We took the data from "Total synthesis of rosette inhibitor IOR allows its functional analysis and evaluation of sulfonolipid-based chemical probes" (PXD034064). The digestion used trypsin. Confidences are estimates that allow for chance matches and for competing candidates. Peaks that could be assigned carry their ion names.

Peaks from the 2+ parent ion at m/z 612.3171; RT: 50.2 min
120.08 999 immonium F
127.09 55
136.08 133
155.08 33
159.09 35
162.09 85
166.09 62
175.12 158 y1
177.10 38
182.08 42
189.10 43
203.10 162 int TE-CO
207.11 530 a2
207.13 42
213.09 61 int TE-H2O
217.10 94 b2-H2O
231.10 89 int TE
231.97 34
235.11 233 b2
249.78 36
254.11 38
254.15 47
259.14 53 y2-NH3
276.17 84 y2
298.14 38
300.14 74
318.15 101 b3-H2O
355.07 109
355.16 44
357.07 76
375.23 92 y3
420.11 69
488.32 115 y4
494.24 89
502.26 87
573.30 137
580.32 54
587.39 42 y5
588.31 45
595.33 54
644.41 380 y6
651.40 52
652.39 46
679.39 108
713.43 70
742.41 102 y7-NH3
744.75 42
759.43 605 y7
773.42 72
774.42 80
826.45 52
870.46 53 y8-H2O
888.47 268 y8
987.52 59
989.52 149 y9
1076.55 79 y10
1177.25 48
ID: FSTEN(+0.98)GVIVTR
Reliability: 0.99
Next best: none
Formula: C53H86N14O19; Intensity explained: 67%; Source protein: Dynein axonemal heavy chain 2 (PTSG_02320, F2U1V3); Residues: 3674-3684; Organism: Salpingoeca rosetta; Order not fixed by the main ion series: none